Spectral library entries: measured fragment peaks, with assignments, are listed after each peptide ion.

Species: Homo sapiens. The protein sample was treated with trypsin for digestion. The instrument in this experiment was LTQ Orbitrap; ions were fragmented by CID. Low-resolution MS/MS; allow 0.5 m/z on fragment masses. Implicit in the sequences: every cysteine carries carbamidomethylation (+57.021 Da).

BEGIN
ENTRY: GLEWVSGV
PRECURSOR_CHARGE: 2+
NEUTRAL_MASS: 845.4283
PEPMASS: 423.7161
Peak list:
143.2[22.31] (a2)
158.1[1.13]
159.1[1.25]
171.1[32.79] (b2)
175.1[6.82] (y2)
184.2[1.02]
244.2[1.76]
249.3[1.24]
262.3[39.45] (y3)
272.3[6.02] (a3)
288.5[1.10]
298.3[4.31]
300.2[16.39] (b3)
312.2[1.10]
316.3[3.97]
317.4[2.08]
322.8[1.75]
329.8[13.42]
335.7[1.13]
336.4[1.20]
338.8[21.39]
341.3[1.31]
343.8[1.96]
344.5[1.68]
347.3[1.45]
350.5[1.15]
352.3[1.15]
359.3[1.29]
361.4[38.26] (y4)
362.2[1.37] (y4 iso1)
365.5[2.02]
367.4[1.53]
369.3[5.09]
370.4[1.98]
375.1[1.46]
377.1[1.86]
379.0[2.80]
379.8[1.93]
382.8[2.25]
386.6[1.81]
387.4[1.36]
391.6[1.83]
392.6[2.26]
394.5[1.40]
395.5[5.53]
396.5[3.02]
397.4[8.23]
435.0[1.08]
441.3[6.32]
453.5[1.20]
454.4[1.41]
456.2[2.72]
458.3[3.96] (a4)
466.4[2.47]
468.1[1.35]
476.1[2.63]
483.2[1.84]
484.4[3.30]
486.4[15.52] (b4)
520.0[1.36]
520.7[1.47]
526.3[2.74]
531.8[1.01]
540.6[1.12]
541.6[2.76]
547.4[100.00] (y5)
557.4[2.11] (a5)
558.4[1.00]
568.4[1.27]
575.4[4.06]
577.4[3.40]
585.4[12.13] (b5)
603.5[1.12]
658.5[5.19] (y6-18)
662.5[1.00]
672.5[2.97] (b6)
676.5[65.82] (y6)
758.5[1.50]
END
Probability correct: 0.90